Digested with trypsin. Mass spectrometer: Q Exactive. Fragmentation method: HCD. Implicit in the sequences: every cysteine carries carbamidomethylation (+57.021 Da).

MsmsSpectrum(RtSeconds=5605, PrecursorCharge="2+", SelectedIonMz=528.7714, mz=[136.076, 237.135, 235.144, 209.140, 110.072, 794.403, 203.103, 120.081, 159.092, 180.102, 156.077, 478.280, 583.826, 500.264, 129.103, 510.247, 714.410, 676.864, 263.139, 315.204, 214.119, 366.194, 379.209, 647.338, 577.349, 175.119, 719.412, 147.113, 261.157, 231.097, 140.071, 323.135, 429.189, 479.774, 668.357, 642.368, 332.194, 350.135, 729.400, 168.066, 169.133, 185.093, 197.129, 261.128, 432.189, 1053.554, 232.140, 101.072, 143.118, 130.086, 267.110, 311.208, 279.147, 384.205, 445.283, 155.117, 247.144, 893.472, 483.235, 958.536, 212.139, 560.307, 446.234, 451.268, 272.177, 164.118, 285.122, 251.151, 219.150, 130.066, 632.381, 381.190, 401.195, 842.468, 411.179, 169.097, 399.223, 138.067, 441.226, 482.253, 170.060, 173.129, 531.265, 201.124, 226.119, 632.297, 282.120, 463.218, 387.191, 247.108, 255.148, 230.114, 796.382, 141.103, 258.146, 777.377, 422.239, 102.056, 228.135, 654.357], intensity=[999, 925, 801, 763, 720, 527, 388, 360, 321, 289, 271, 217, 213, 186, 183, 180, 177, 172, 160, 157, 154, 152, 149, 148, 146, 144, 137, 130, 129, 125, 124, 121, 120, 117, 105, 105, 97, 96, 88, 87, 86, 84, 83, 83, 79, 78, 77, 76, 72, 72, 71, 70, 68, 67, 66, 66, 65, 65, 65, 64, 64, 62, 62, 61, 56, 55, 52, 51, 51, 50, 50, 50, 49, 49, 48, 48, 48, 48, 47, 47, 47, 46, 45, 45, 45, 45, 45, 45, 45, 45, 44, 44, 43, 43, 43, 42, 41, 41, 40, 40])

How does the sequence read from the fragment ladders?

The precursor at m/z 528.7714 with charge 2+ has a neutral mass of 1055.528 Da.

Start at 19.018 (water plus a proton) and follow the y series from the C-terminus:
y1 147.113: +128.095 = K
y2 261.157: +114.044 = N
y3 332.194: +71.037 = A
y4 445.283: +113.089 = L/I
y5 560.307: +115.024 = D
y6 647.338: +87.031 = S
y7 794.403: +147.065 = F
y8 893.472: +99.069 = V
Step from the last y ion to MH+: 163.06 = Y

b series, read from the N-terminus, starting from a proton (1.007):
b2 263.139: +262.132 = a gap that could be V + Y
b 796.382: +533.243 = a gap of unknown composition
Between the last b ion and the whole peptide (MH+ - H2O): 242.14 = a gap that could be E + L/I, or K + N

The peptide YVFSDLANK is the match, with a theoretical mass of 1055.529 Da. The ladders do not distinguish L from I.

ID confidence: 0.99
Fragment assignments: 147.113 (y1), 261.157 (y2), 332.194 (y3), 445.283 (y4), 560.307 (y5), 647.338 (y6), 794.403 (y7), 893.472 (y8), 263.139 (b2), 796.382 (b7), 129.103 (y1-H2O), 130.086 (y1-NH3), 777.377 (y7-NH3), 235.144 (a2), 350.135 (int(FSD)), 387.191 (int(SDLA)), 463.218 (int(FSDL)), 120.081 (Imm-F), 136.076 (Imm-Y)